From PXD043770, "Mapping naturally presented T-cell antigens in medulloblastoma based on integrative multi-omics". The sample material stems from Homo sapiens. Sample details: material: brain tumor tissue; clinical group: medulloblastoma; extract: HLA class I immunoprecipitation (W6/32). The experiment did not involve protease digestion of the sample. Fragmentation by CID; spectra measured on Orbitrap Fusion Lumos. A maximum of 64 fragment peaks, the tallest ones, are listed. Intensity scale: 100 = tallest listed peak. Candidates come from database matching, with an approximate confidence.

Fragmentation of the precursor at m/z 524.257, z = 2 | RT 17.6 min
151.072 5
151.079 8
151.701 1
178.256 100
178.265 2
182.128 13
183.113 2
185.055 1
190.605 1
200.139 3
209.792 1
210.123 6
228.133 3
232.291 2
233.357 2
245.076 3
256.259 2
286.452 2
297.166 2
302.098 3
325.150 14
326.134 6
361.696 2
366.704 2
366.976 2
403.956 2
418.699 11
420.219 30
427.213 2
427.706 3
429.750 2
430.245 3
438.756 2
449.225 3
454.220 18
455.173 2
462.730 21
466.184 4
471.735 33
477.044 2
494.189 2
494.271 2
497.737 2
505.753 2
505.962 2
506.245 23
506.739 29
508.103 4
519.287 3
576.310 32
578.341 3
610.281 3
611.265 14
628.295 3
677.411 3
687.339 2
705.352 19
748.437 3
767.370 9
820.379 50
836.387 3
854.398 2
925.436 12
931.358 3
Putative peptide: QVDEGVRSAS [secure]
Calculated mass: 1046.4993 Da
Share of listed intensity explained: 50%
From protein: Dihydropyrimidinase-related protein 3 (DPYSL3, Q14195)
Residues: 544-553
Protein's organism: Homo sapiens
Residues the ladder does not order: Q1-V2, R7-A9
Peak labels: 200.139 is a2, 210.123 is b2-H2O, 228.133 is b2, 245.076 is internal DE, 302.098 is internal DEG, 325.150 is b3-H2O, 326.134 is b3-NH3, 420.219 is y4, 427.213 is b8-H2O^2+, 427.706 is b8-NH3^2+, 455.173 is b4-NH3, 462.730 is b9-H2O^2+, 471.735 is b9^2+, 519.287 is y5, 576.310 is y6, 610.281 is b6-H2O, 611.265 is b6-NH3, 628.295 is b6, 687.339 is y7-H2O, 705.352 is y7, 767.370 is b7-NH3, 820.379 is y8, 854.398 is b8-NH3, 925.436 is b9-NH3